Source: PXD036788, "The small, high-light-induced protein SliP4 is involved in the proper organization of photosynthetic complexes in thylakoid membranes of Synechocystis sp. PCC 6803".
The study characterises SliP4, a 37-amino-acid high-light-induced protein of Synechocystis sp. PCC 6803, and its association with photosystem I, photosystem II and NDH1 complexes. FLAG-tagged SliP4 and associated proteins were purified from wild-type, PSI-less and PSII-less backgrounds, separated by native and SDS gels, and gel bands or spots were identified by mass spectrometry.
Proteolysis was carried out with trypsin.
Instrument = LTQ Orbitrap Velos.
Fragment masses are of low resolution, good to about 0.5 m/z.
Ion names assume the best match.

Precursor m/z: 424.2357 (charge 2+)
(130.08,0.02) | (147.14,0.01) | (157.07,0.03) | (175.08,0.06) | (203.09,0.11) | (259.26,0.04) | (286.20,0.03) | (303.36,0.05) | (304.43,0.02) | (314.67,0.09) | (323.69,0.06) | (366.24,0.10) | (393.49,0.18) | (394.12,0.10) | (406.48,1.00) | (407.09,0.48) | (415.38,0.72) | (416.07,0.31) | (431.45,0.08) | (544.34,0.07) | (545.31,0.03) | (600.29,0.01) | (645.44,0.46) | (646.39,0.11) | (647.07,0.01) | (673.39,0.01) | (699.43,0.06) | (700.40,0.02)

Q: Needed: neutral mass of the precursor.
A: 846.457 Da, calculated as (m/z − 1.00728) × 2.

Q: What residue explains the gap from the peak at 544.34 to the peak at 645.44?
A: It works out to 101.10, which fits threonine (T) (residue mass 101.05).

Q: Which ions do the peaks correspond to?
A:
y1-H2O	157.07
b2	203.09
y2	303.36
precursor-H2O++	415.38
y3	431.45
y4	544.34
y5	645.44
y5 isotope	646.39
b6	673.39

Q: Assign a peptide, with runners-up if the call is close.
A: TTTLQQR, 99%

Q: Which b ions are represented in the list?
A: b2 and b6.

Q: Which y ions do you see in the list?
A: y2, y3, y4 and y5.

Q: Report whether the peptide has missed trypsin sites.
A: Missed sites: 0.

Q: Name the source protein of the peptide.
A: Photosystem II protein D1 2 (psbA2, P16033), residues 2 to 8.